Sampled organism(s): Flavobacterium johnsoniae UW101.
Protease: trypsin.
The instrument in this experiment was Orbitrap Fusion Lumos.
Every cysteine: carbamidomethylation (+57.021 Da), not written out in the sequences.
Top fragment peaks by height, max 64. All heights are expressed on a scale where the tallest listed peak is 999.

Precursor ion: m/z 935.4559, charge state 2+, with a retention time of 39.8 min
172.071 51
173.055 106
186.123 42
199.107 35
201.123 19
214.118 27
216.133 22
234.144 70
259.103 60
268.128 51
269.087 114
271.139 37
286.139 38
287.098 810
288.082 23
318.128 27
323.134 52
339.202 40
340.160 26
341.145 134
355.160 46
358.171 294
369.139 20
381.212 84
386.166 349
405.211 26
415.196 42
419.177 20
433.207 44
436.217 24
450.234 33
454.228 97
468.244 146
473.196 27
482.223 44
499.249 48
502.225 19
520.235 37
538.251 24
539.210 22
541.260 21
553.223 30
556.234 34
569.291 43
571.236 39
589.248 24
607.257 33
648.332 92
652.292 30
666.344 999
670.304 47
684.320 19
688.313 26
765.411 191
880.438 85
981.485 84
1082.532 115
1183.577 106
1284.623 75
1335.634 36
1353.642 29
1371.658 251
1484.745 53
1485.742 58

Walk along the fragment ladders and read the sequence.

With m/z 935.4559 and charge 2+, the precursor has a neutral mass of 1868.897 Da.

y series, read from the C-terminus, starting from water plus a proton (19.018):
y2 234.144: +215.126 = a gap that could be K + S
y3 381.212: +147.068 = F
y4 468.244: +87.032 = S
y5 569.291: +101.047 = T
y6 666.344: +97.053 = P
y7 765.411: +99.067 = V
y8 880.438: +115.027 = D
y9 981.485: +101.047 = T
y10 1082.532: +101.047 = T
y11 1183.577: +101.045 = T
y12 1284.623: +101.046 = T
y13 1371.658: +87.035 = S
y14 1484.745: +113.087 = L/I
Remainder from the last y ion to MH+: 385.16 = a gap of unknown composition

Starting from a proton (1.007), the b series reads from the N-terminus:
b2 173.055: +172.048 = a gap that could be D + G
b3 287.098: +114.043 = N
b4 386.166: +99.068 = V
b5 499.249: +113.083 = L/I

Putting the steps together: <gap 172.048>NVLSTTTTDVPTSF<gap 215.126>. This is not a full sequence. Each L may be isoleucine.

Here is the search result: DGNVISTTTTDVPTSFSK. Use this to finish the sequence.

Gap 172.048 -> DG (172.048)
Gap 215.126 -> SK (215.127)
Peptide mass: 1868.900 Da (calculated).

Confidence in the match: confident
Matched peaks:
m/z 172.07: int. GN
m/z 173.06: b2
m/z 186.12: int. NV-CO
m/z 199.11: int. PT
m/z 201.12: int. IS
m/z 214.12: int. NV
m/z 216.13: y2-H2O
m/z 234.14: y2
m/z 259.10: a3
m/z 268.13: int. PTS-H2O
m/z 269.09: b3-H2O
m/z 271.14: int. GNV
m/z 286.14: int. PTS
m/z 287.10: b3
m/z 318.13: int. TTD
m/z 358.17: a4
m/z 369.14: b4-NH3
m/z 381.21: y3
m/z 386.17: b4
m/z 419.18: int. TTTD
m/z 433.21: int. PTSF
m/z 450.23: y4-H2O
m/z 468.24: y4
m/z 482.22: b5-NH3
m/z 499.25: b5
m/z 520.24: int. PTSFS
m/z 569.29: y5
m/z 648.33: y6-H2O
m/z 666.34: y6
m/z 670.30: b7-NH3
m/z 765.41: y7
m/z 880.44: y8
m/z 981.49: y9
m/z 1082.53: y10
m/z 1183.58: y11
m/z 1284.62: y12
m/z 1353.64: y13-H2O
m/z 1371.66: y13
m/z 1484.75: y14
m/z 1485.74: y14 13C